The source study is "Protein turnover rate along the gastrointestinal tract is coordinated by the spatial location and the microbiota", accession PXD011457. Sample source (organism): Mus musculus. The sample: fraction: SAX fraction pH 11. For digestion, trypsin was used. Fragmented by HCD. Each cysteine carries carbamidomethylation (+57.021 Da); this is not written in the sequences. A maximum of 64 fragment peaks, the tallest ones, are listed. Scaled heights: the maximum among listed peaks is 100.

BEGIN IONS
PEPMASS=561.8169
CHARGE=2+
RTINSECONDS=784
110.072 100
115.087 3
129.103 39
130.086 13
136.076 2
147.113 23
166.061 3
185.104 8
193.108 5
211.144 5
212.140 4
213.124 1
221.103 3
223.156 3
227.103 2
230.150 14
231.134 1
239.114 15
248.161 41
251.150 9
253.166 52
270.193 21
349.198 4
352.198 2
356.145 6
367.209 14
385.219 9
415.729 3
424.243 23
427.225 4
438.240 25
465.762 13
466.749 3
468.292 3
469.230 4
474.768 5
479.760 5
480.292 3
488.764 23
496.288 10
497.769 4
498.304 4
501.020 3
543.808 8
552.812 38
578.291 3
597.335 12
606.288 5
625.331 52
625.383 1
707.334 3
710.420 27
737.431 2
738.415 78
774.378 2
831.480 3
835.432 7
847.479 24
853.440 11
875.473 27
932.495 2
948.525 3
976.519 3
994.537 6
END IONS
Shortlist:
1) IRPEELHTK, 99%
Modifications: none
Error: -0.1 ppm
Matched intensity: 86%
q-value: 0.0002
Protein match: Beta-1,3-galactosyltransferase 5 (B3galt5, Q9JI67)
Protein positions: 253-261
Taxon: Mus musculus
Measured neutral mass: 1121.619 Da
Residues whose order the peaks leave open: I1-R2, P3-E4
Marked peaks:
147.11 → y1
248.16 → y2
385.22 → y3
498.30 → y4
853.44 → y7
427.23 → y7++
270.19 → b2
496.29 → b4
625.33 → b5
738.42 → b6
875.47 → b7
438.24 → b7++
976.52 → b8
488.76 → b8++
129.10 → y1-H2O
130.09 → y1-NH3
230.15 → y2-H2O
231.13 → y2-NH3
367.21 → y3-H2O
480.29 → y4-H2O
835.43 → y7-H2O
253.17 → b2-NH3
479.76 → b8-H2O++
468.29 → a4
597.34 → a5
710.42 → a6
847.48 → a7
948.53 → a8
552.81 → precursor-H2O++
221.10 → int. HT-H2O
223.16 → int. LH-CO
227.10 → int. PE
239.11 → int. HT
251.15 → int. LH
352.20 → int. LHT
356.15 → int. PEE
469.23 → int. PEEL
606.29 → int. PEELH
707.33 → int. PEELHT
110.07 → immonium H